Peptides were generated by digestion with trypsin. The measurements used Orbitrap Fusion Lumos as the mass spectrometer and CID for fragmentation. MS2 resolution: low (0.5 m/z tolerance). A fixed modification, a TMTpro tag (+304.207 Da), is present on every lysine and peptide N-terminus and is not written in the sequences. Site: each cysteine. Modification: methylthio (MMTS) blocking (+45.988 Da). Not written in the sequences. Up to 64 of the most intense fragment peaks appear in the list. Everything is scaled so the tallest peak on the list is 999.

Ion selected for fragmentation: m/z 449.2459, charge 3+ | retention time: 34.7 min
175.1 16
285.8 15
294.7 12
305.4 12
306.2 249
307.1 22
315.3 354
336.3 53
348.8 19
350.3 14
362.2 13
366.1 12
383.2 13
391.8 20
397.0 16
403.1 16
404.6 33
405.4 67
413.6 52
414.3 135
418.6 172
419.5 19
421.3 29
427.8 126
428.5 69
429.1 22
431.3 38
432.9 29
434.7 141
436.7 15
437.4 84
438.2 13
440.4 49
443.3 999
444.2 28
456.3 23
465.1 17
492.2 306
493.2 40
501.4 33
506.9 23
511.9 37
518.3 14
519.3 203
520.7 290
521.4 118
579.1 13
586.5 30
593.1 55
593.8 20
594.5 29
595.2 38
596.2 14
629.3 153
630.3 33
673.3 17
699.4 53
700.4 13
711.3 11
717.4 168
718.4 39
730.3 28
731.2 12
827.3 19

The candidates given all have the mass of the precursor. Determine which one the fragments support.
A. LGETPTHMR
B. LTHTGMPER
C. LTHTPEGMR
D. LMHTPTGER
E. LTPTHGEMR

Option E: LTPTHGEMR.

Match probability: 0.99
Fragment ions: 443.3 -> p-H2O+++, 315.3 -> y_5++, 492.2 -> y_4, 520.7 -> b_7++, 306.2 -> y_2, 519.3 -> b_2, 717.4 -> b_4, 629.3 -> y_5, 414.3 -> y_7++, 427.8 -> b_5++, 699.4 -> b_4-H2O, 493.2 -> y_4 M+1, 718.4 -> b_4 M+1, 501.4 -> b_2-H2O, 630.3 -> y_5 M+1, 586.5 -> b_8++, 730.3 -> y_6, 700.4 -> b_4-H2O M+1, 731.2 -> y_6 M+1